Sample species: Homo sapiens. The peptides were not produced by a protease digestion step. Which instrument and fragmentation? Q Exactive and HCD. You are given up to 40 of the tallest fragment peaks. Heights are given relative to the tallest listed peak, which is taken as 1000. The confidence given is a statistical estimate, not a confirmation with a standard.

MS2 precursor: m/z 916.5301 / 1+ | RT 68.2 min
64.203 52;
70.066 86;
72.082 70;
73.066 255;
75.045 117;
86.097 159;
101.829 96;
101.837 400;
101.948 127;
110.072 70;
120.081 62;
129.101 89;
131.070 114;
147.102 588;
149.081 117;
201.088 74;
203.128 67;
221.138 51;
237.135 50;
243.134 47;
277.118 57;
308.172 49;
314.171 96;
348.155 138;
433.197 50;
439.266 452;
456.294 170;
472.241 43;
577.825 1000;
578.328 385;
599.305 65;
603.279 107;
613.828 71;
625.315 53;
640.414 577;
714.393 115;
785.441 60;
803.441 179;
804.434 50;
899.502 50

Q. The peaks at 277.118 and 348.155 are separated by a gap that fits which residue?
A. The spacing comes out at 71.037. That corresponds to alanine (A), residue mass 71.037.

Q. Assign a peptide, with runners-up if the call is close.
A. FEAIPRAL
Confidence in the match: 99%
Other candidates: none found

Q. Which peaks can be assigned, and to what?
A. 70.07 (imm(P)); 86.10 (imm(L/I)); 120.08 (imm(F)); 277.12 (b2); 314.17 (int EAI); 348.16 (b3); 439.27 (y4-NH3); 456.29 (y4); 640.41 (y6); 714.39 (b6); 899.50 (p-NH3)

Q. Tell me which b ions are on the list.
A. b2, b3 and b6.